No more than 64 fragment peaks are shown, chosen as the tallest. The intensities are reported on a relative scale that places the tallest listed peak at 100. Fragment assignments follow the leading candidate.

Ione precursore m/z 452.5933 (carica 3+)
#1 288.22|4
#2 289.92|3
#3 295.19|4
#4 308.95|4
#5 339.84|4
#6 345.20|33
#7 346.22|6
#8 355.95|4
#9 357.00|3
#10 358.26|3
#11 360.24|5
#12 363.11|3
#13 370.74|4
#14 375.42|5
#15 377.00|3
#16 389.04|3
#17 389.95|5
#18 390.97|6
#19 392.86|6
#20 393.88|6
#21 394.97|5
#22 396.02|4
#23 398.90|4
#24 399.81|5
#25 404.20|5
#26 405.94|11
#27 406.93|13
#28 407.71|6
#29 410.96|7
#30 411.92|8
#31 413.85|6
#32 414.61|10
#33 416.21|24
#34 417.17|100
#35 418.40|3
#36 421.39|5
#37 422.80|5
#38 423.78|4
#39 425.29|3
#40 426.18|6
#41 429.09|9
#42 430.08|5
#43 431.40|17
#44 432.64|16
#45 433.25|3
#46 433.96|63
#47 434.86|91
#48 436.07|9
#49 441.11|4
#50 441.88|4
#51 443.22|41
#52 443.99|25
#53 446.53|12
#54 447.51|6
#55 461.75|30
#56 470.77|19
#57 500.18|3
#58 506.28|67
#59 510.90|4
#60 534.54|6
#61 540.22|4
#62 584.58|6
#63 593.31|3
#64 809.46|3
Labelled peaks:
288.22  y2
345.20  y3
416.21  y4
414.61  b10++
506.28  b12++
461.75  b11-H2O++
Proposed peptide: VAVEAAAGASIAGIR
Conf.: 99%
Chemical formula: C58H102N18O19
Precursor mass error: +0.9 ppm
Backbone bonds with an ion: 4 of 14
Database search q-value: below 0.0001
Observed mass: 1354.758 Da
Order not fixed by the main ion series: V1-S10, I14-R15

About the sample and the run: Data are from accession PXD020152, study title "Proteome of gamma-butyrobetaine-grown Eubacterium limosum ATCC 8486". The sample material stems from Eubacterium limosum. Cells lysed (RIPA, urea/thiourea), TCA precipitated, reduced, alkylated, trypsin digested; online 2D LC (high-pH C18 in 8 fractions, then low-pH C18) on Orbitrap Fusion, data-dependent MS/MS. Experimental condition: strain: ATCC 8486; genome: CP019962.1; material: cells; treatment: gamma-butyrobetaine as growth substrate; dose: 50 mM; medium: defined anaerobic low salt medium. Cleavage enzyme: trypsin. The spectra were recorded on Orbitrap Fusion. Fragment masses are of low resolution, good to about 0.5 m/z.